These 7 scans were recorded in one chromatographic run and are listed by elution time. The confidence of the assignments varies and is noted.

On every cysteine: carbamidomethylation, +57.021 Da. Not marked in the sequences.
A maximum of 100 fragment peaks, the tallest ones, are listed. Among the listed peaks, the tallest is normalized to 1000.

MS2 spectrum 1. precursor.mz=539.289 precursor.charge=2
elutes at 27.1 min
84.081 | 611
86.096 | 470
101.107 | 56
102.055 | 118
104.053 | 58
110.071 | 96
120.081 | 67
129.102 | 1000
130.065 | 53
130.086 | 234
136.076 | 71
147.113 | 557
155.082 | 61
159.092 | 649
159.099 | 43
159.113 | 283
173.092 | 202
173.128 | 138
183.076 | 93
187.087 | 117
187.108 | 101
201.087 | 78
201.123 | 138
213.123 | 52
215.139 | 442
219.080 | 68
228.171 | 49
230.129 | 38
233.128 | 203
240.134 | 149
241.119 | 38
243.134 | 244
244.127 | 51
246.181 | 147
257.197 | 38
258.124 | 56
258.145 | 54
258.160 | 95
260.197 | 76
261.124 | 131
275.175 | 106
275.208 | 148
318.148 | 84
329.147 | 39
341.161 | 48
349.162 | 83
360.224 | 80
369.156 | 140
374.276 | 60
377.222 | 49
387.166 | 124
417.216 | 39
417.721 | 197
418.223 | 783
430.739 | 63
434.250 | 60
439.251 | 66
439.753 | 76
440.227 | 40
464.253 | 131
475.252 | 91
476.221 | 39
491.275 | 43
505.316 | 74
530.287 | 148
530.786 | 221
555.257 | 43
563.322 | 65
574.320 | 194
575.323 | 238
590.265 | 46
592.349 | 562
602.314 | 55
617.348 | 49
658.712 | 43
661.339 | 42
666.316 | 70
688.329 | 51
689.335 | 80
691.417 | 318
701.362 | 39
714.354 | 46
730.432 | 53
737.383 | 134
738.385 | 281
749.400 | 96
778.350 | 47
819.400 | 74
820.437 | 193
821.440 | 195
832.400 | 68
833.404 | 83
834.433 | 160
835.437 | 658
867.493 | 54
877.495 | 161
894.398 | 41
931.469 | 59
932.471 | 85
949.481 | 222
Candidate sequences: unknown
Several fragments fit a peptide of similar m/z: IEPYVDNVK (2+, m/z 538.78): y1 at 147.113 | b2 at 243.134 | y2 at 246.181 | y3 at 360.224 | y4 at 475.252 | y5 at 574.320 | b5 at 602.314 | y6 at 737.383 | y7 at 834.433

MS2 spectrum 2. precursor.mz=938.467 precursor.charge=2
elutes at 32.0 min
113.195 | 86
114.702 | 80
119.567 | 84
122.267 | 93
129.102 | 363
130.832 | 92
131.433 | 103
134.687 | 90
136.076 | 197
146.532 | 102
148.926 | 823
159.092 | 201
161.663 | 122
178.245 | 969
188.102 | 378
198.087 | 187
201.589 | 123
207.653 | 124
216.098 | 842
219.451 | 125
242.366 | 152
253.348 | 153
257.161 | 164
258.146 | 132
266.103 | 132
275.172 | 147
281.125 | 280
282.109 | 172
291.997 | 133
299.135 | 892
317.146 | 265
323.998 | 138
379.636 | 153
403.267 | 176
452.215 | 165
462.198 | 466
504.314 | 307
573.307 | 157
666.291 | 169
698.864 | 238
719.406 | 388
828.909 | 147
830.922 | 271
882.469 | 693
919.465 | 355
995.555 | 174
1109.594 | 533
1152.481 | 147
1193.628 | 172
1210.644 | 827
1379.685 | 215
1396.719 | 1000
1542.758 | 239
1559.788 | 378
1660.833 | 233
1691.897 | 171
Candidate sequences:
1. NTTYWTNLYNTTKQK: very strong, 99%
Backbone bonds with an ion: 11 of 14
Marked peaks: y2 at 275.172 | y3 at 403.267 | y4 at 504.314 | y6 at 719.406 | y7 at 882.469 | y8 at 995.555 | y9 at 1109.594 | y10 at 1210.644 | y11 at 1396.719 | y11^2+ at 698.864 | y12 at 1559.788 | y13 at 1660.833 | y13^2+ at 830.922 | b2 at 216.098 | b3 at 317.146 | b5 at 666.291 | y1-H2O at 129.102 | y2-H2O at 257.161 | y2-NH3 at 258.146 | y10-NH3 at 1193.628 | y12-NH3 at 1542.758 | b2-H2O at 198.087 | b3-H2O at 299.135 | b4-H2O at 462.198 | a2 at 188.102 | imm Y at 136.076 | imm W at 159.092

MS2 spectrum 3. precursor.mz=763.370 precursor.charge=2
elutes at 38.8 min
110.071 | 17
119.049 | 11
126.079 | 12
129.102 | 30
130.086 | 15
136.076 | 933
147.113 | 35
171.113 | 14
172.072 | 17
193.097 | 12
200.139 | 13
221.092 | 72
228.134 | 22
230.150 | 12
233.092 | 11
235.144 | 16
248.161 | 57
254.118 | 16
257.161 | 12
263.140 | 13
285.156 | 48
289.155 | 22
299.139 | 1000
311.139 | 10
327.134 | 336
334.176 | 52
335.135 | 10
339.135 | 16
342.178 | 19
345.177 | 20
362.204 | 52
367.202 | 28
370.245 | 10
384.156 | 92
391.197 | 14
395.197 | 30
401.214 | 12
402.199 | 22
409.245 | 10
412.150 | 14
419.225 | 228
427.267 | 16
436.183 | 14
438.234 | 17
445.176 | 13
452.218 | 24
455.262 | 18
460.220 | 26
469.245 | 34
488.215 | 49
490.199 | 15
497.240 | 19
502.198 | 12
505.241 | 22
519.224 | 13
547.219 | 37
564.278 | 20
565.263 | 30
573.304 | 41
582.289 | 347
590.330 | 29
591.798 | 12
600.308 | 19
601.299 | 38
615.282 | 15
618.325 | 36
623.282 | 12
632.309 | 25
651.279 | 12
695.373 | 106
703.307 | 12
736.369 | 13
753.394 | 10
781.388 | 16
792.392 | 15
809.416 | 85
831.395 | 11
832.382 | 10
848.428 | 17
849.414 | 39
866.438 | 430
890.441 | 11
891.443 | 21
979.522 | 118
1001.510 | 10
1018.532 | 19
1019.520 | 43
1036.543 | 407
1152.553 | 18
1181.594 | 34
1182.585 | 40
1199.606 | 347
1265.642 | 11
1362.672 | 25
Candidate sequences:
1. YYYGLGNIYGNTK: very strong, 99%
Backbone bonds with an ion: 12 of 12
Marked peaks: y1 at 147.113 | y2 at 248.161 | y3 at 362.204 | y4 at 419.225 | y5 at 582.289 | y6 at 695.373 | y7 at 809.416 | y8 at 866.438 | y9 at 979.522 | y10 at 1036.543 | y11 at 1199.606 | y11^2+ at 600.308 | y12 at 1362.672 | b2 at 327.134 | b3 at 490.199 | b4 at 547.219 | y1-H2O at 129.102 | y1-NH3 at 130.086 | y2-H2O at 230.150 | y3-NH3 at 345.177 | y4-H2O at 401.214 | y4-NH3 at 402.199 | y5-H2O at 564.278 | y5-NH3 at 565.263 | y7-NH3 at 792.392 | y8-H2O at 848.428 | y8-NH3 at 849.414 | y10-H2O at 1018.532 | y10-NH3 at 1019.520 | y11-H2O at 1181.594 | y11-NH3 at 1182.585 | y11-NH3^2+ at 591.798 | a2 at 299.139 | a4 at 519.224 | int GL at 171.113 | int GN at 172.072 | int YG-CO at 193.097 | int NI-CO at 200.139 | int YG at 221.092 | int NI at 228.134 | int LGN at 285.156 | int YGL at 334.176 | int YGN at 335.135 | int GLGN at 342.178 | int YYG at 384.156 | int NIY at 391.197 | int YGNT at 436.183 | int YYGL at 497.240 | imm Y at 136.076

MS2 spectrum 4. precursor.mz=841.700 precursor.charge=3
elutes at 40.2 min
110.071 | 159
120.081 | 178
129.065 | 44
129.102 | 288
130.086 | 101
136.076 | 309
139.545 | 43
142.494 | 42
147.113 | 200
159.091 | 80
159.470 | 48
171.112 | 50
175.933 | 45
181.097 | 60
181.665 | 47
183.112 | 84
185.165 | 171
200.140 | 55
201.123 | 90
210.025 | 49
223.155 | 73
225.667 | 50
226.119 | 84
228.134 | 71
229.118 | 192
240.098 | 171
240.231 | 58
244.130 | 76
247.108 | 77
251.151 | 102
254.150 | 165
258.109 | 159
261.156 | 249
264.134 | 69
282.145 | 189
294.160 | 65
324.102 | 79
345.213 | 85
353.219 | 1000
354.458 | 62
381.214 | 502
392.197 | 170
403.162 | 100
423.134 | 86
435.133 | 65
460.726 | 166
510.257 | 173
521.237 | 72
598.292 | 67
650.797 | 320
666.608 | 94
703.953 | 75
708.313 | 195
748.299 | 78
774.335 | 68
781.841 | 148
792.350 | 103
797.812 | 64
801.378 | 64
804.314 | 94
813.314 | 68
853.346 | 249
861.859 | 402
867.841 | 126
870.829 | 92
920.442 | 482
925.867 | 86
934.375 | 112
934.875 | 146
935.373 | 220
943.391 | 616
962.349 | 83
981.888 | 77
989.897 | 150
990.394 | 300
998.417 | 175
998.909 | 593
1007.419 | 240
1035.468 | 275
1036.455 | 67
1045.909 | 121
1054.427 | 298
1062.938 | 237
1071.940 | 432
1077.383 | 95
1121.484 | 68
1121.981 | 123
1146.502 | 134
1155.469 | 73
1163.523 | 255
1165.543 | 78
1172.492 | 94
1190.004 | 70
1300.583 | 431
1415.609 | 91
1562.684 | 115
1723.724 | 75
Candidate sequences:
1. [-17.0265]-QGLVEQYCFDHQDGRWEMNK: very strong, 99%
Backbone bonds with an ion: 15 of 19
Marked peaks: y1 at 147.113 | y2 at 261.156 | y3 at 392.197 | y4 at 521.237 | y7 at 920.442 | y7^2+ at 460.726 | y8 at 1035.468 | y9 at 1163.523 | y10 at 1300.583 | y10^2+ at 650.797 | y11 at 1415.609 | y11^2+ at 708.313 | y12 at 1562.684 | y12^2+ at 781.841 | y13^2+ at 861.859 | y14^2+ at 943.391 | y15^2+ at 1007.419 | y16^2+ at 1071.940 | y17^2+ at 1121.484 | b3 at 282.145 | b4 at 381.214 | b5 at 510.257 | b7 at 801.378 | y1-H2O at 129.102 | y1-NH3 at 130.086 | y2-NH3 at 244.130 | y9-NH3 at 1146.502 | y13-NH3^2+ at 853.346 | y14-NH3^2+ at 934.875 | y15-H2O^2+ at 998.417 | y15-NH3^2+ at 998.909 | y16-H2O^2+ at 1062.938 | b3-H2O at 264.134 | a3 at 254.150 | a4 at 353.219 | int GL at 171.112 | int VE-CO at 201.123 | int VE at 229.118 | int EQ-H2O at 240.098 | int EQ at 258.109 | int YC at 324.102 | int CFD at 423.134 | imm H at 110.071 | imm F at 120.081 | imm Y at 136.076 | imm W at 159.091 | y14-NH3^2+ iso1 at 935.373 | y17^2+ iso1 at 1121.981

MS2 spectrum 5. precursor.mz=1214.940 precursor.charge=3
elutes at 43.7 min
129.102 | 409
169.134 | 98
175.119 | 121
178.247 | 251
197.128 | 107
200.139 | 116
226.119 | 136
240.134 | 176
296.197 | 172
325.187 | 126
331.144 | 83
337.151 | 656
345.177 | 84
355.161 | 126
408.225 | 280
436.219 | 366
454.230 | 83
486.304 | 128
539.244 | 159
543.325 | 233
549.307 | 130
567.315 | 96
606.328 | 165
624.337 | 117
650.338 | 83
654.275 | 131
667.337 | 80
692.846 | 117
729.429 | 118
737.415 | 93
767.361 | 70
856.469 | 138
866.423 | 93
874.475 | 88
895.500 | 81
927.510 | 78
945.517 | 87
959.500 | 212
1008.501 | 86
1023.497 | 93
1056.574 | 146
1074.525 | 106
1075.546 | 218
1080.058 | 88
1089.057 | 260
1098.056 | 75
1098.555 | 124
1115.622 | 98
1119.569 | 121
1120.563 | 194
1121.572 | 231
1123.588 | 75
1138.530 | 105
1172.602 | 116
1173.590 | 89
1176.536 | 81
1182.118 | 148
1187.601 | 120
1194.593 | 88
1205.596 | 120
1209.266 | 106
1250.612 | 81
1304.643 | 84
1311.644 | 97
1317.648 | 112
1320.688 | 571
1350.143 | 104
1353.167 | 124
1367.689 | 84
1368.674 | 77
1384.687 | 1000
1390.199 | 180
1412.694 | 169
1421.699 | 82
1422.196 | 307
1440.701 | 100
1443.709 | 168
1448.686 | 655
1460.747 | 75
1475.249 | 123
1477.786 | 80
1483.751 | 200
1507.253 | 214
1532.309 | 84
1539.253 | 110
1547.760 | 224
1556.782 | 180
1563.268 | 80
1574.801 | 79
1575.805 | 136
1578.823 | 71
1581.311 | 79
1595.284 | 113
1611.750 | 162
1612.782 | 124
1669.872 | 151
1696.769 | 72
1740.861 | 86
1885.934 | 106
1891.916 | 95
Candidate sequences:
1. EPQVLGIHAGLECGLISEKYPNVDM[+15.9949]M[+15.9949]SVGPTLR: very strong, 99%
Backbone bonds with an ion: 17 of 32
Marked peaks: y1 at 175.119 | y4 at 486.304 | y5 at 543.325 | y7 at 729.429 | y9 at 1023.497 | y10 at 1138.530 | y13 at 1448.686 | y14 at 1611.750 | y29^2+ at 1595.284 | b3 at 355.161 | b4 at 454.230 | b5 at 567.315 | b6 at 624.337 | b7 at 737.415 | b8 at 874.475 | b9 at 945.517 | b11 at 1115.622 | b15 at 1574.801 | b20^2+ at 1098.056 | y9-CH4SO at 959.500 | y10-CH4SO at 1074.525 | y11-CH4SO at 1173.590 | y13-CH4SO at 1384.687 | y14-CH4SO at 1547.760 | y17-CH4SO at 1891.916 | b3-H2O at 337.151 | b4-H2O at 436.219 | b5-H2O at 549.307 | b6-H2O at 606.328 | b8-H2O at 856.469 | b9-H2O at 927.510 | b14-H2O at 1443.709 | b15-H2O at 1556.782 | b16-H2O at 1669.872 | b18-H2O at 1885.934 | b20-H2O^2+ at 1089.057 | parent-NH3^3+ at 1209.266 | int PQV at 325.187 | int CGL at 331.144 | int SEK at 345.177 | b20^2+ iso1 at 1098.555 | b15 iso1 at 1575.805
Likely co-fragmented peptide: AAYDPATNTLTFDNATITTTAEK (2+, m/z 1215.58): y6 at 650.338 | y12 at 1311.644 | y13 at 1412.694 | y16 at 1740.861

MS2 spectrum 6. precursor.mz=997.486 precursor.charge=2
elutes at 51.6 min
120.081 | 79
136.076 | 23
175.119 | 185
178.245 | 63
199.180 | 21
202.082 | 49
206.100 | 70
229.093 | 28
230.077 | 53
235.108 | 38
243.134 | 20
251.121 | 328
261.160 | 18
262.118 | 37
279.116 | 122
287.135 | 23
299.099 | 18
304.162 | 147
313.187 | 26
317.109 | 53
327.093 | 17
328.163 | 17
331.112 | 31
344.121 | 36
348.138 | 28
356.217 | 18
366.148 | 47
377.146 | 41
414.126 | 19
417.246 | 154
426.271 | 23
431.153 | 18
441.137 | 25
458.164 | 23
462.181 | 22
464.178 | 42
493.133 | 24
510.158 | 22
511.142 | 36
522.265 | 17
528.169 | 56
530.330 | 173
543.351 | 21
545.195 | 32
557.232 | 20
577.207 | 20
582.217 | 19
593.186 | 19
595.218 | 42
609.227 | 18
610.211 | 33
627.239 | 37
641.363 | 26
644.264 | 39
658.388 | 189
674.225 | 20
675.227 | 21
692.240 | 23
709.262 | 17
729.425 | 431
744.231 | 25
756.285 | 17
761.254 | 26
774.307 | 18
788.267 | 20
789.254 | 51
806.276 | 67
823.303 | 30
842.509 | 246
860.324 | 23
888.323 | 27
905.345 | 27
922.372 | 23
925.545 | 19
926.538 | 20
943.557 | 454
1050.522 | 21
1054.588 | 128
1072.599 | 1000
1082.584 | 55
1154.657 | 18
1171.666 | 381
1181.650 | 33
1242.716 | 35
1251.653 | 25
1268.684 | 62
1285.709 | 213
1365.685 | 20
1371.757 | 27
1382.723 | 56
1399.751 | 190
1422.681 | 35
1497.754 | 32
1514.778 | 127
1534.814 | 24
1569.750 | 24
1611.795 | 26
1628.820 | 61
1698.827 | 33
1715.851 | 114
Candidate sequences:
1. MFSNDNNVETLAQLIER: weak, 50%
2. MFSNDNNVETLAQIIER: weak, 50%
Mass alone cannot separate the I and L versions.
Marked peaks, assuming the first: y1 at 175.119 | y2 at 304.162 | y3 at 417.246 | y4 at 530.330 | y5 at 658.388 | y6 at 729.425 | y7 at 842.509 | y8 at 943.557 | y9 at 1072.599 | y10 at 1171.666 | y11 at 1285.709 | y12 at 1399.751 | y13 at 1514.778 | y14 at 1628.820 | y15 at 1715.851 | b2 at 279.116 | b3 at 366.148 | b5 at 595.218 | b6 at 709.262 | b7 at 823.303 | b8 at 922.372 | y2-NH3 at 287.135 | y5-NH3 at 641.363 | y8-H2O at 925.545 | y8-NH3 at 926.538 | y9-H2O at 1054.588 | y11-NH3 at 1268.684 | y12-NH3 at 1382.723 | y13-NH3 at 1497.754 | y14-NH3 at 1611.795 | y15-NH3 at 1698.827 | b3-H2O at 348.138 | b4-H2O at 462.181 | b5-H2O at 577.207 | b6-NH3 at 692.240 | b7-NH3 at 806.276 | b8-NH3 at 905.345 | a2 at 251.121 | int SN at 202.082 | int NN at 229.093 | int ND at 230.077 | int FS at 235.108 | int IE at 243.134 | int SND-H2O at 299.099 | int LAQ at 313.187 | int SND at 317.109 | int NNV at 328.163 | int NDN at 344.121 | int LIE at 356.217 | int LAQL at 426.271 | int SNDN at 431.153 | int NDNN at 458.164 | int FSND at 464.178 | imm F at 120.081

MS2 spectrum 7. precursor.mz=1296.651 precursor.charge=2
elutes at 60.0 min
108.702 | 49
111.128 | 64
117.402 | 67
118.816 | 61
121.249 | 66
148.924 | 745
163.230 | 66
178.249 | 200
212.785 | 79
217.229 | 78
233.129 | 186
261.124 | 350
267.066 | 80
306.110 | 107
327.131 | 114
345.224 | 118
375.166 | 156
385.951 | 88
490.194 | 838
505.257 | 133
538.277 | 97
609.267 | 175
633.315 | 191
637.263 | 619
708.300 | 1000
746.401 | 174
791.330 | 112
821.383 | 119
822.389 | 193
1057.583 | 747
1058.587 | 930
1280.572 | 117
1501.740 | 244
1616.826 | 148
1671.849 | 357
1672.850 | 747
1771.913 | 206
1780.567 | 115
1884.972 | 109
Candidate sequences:
1. LM[+15.9949]EFLGNVVPFVSEMDKIHNTR: weak, 60%
Marked peaks: y14 at 1672.850 | y15 at 1771.913 | b2 at 261.124 | b7 at 821.383 | a2 at 233.129

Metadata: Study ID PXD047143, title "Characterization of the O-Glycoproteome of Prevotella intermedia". The sample was prepared from Prevotella intermedia ATCC 25611 = DSM 20706. Experimental condition: strain: ATCC 25611. Protease: trypsin. Data acquired on Orbitrap Fusion Lumos.